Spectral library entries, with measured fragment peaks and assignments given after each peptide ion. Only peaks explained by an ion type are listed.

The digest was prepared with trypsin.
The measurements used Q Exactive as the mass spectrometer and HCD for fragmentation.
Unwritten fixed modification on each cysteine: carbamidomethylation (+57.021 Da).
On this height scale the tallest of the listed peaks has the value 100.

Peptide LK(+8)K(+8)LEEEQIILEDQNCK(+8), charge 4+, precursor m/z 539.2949
1. 1014.563:16 [b8+]
2. 914.406:23 [y7+]
3. 801.329:26 [y6+]
4. 783.315:7 [y6-H2O+]
5. 672.283:25 [y5+]
6. 620.873:13 [b10++]
7. 564.334:23 [b9++]
8. 555.333:5 [b9-H2O++]
9. 507.799:37 [b8++]
10. 499.282:16 [b8-NH3++]
11. 429.199:21 [y3+]
12. 412.173:6 [y3-NH3+]
13. 315.158:21 [y2+]
14. 250.200:5 [b2+]
15. 155.128:28 [y1+]
16. 137.117:100 [y1-H2O+]
17. 133.043:6 [imm. C(cam)]
18. 102.056:42 [imm. E]
19. 101.072:28 [imm. Q]
Chance of being right: 0.99

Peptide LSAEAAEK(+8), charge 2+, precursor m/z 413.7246
1. 713.358:16 [y7+]
2. 626.327:9 [y6+]
3. 555.285:5 [y5+]
4. 426.240:4 [y4+]
5. 404.725:4 [parent-H2O++]
6. 355.205:5 [y3+]
7. 284.167:6 [y2+]
8. 266.158:5 [y2-H2O+]
9. 244.166:2 [a3+]
10. 201.124:14 [b2+]
11. 183.113:4 [b2-H2O+]
12. 173.129:13 [a2+]
13. 155.127:60 [y1+]
14. 137.116:100 [y1-H2O+]
15. 102.056:22 [imm. E]
Chance of being right: 0.99

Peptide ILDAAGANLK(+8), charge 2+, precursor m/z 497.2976
1. 880.495:15 [y9+]
2. 767.415:51 [y8+]
3. 652.387:20 [y7+]
4. 581.349:9 [y6+]
5. 510.316:12 [y5+]
6. 493.285:3 [y5-NH3+]
7. 382.254:11 [y3+]
8. 365.228:4 [y3-NH3+]
9. 342.204:8 [b3+]
10. 315.131:3 [int DAAG]
11. 299.171:10 [int ANL]
12. 268.211:13 [y2+]
13. 258.110:3 [int DAA]
14. 243.110:4 [int GAN]
15. 227.176:15 [b2+]
16. 200.104:3 [int AAG]
17. 199.181:69 [a2+]
18. 155.127:25 [y1+]
19. 137.117:100 [y1-H2O+]
Chance of being right: 0.99

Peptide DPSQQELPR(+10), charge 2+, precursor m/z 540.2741
1. 867.457:74 [y7+]
2. 780.424:40 [y6+]
3. 652.365:71 [y5+]
4. 634.352:8 [y5-H2O+]
5. 524.312:36 [y4+]
6. 482.758:21 [y8++]
7. 395.265:33 [y3+]
8. 300.119:21 [b3+]
9. 282.181:85 [y2+]
10. 282.108:24 [b3-H2O+]
11. 216.097:19 [int SQ]
12. 213.087:35 [b2+]
13. 195.077:12 [b2-H2O+]
14. 185.128:87 [y1+]
15. 185.093:100 [a2+]
16. 102.056:26 [imm. E]
17. 101.072:47 [imm. Q]
Chance of being right: 0.99

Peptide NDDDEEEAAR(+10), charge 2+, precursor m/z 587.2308
1. 1059.410:30 [y9+]
2. 944.380:100 [y8+]
3. 829.353:99 [y7+]
4. 585.289:38 [y5+]
5. 456.244:81 [y4+]
6. 327.201:38 [y3+]
7. 230.077:100 [b2+]
8. 185.128:45 [y1+]
9. 102.056:26 [imm. E]
Chance of being right: 0.99